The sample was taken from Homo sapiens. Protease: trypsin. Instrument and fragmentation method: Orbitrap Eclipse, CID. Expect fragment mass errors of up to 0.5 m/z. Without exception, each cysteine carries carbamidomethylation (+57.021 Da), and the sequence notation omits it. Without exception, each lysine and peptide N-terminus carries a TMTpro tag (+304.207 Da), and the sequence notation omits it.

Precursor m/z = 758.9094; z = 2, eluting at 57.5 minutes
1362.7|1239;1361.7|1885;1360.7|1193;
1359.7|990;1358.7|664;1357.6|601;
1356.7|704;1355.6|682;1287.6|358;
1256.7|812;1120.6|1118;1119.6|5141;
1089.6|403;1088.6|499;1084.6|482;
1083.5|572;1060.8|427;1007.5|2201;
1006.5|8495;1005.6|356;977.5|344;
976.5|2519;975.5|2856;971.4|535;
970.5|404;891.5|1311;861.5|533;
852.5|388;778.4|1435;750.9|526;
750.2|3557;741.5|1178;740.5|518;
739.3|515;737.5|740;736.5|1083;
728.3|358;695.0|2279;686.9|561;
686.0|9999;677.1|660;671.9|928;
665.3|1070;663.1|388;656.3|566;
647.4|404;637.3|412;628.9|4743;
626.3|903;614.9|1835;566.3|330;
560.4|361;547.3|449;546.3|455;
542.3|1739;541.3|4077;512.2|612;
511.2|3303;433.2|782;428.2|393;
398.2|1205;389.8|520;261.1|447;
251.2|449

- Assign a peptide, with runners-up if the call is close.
  TCVILDLHNQ
Reliability: very high, 99%

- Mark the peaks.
  - y2 +NQ, 261.1
- y3 +H, 398.2
- y4 +L, 511.2
- y5 +D, 626.3
- y6 +L, 739.3
- y7 +I, 852.5
- b2 +TC, 566.3
- b3 +V, 665.3
- b4 +I, 778.4
- b5 +L, 891.5
- b6 +D, 1006.5
- b7 +L, 1119.6
- b8 +H, 1256.7
- b8(2+), 628.9
- b9(2+) +N, 686.0
- b3-H2O, 647.4
- a3, 637.3
- prec-H2O(2+), 750.2
- y4 13C, 512.2
- b6 13C, 1007.5
- b7 13C, 1120.6